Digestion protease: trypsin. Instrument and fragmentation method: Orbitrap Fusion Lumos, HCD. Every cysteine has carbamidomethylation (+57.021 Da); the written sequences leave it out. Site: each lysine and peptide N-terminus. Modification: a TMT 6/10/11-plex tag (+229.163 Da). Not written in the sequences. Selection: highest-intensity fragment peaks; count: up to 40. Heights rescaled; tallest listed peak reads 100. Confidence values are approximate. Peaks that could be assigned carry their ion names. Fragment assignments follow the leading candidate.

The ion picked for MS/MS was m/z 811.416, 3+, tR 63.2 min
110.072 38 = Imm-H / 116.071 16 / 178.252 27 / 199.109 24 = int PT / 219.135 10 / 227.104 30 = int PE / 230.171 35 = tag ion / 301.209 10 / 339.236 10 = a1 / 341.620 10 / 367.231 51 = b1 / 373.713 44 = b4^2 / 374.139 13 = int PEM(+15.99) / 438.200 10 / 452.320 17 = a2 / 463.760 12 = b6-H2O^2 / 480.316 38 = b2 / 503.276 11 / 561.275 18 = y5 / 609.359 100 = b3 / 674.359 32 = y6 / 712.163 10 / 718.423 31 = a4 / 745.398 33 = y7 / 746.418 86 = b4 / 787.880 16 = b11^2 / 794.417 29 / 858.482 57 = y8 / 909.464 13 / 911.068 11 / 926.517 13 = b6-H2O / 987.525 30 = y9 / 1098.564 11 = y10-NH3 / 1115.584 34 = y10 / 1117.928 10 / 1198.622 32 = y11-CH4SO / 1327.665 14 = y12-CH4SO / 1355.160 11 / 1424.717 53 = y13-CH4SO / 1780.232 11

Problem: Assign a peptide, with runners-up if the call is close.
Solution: HIEHPTPEM(+15.99)QELALANNSR
How sure: 0.99
Next best: n/a

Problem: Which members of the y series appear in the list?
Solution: y5, y6, y7, y8, y9 and y10.

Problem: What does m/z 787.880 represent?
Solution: Ion: b11^2. m/z: 787.880. Corresponds to the first 11 residues (HIEHPTPEMQE), charge 2+.

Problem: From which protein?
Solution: DUF4116 domain-containing protein (Dhaf_2043, B8FRU2), residues 41 to 59.